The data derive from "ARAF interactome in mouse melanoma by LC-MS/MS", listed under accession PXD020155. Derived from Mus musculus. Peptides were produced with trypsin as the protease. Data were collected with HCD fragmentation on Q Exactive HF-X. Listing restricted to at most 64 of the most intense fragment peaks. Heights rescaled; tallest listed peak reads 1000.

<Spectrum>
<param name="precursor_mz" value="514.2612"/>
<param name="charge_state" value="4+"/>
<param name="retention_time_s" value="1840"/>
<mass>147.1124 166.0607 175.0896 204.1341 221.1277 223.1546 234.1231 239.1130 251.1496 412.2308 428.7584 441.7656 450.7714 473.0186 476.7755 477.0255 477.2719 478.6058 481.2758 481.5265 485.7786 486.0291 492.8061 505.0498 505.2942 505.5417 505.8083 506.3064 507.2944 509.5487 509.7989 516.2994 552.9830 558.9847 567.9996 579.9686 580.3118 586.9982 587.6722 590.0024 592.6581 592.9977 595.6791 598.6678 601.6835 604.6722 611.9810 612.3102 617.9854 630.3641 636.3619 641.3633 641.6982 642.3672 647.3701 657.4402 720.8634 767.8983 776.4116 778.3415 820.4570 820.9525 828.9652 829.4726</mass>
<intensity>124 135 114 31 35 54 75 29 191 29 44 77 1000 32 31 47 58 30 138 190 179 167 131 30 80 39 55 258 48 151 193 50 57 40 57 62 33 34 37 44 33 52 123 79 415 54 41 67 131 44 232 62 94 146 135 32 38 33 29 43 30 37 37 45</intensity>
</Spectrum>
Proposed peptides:
* AMNGESLDGRQIRVDHAGK (0.90)
Share of listed intensity explained: 9%
Source protein: RNA-binding protein 3 (Rbm3, O89086)
Residues: 66-84
Species: Mus musculus
Neutral mass: 2053.016 Da
Fragment ions:
y1	147.1124
a2	175.0896
y2	204.1341
y4	412.2308
y16+++	579.9686
y17+++	617.9854
y14-NH3++	767.8983
y14++	776.4116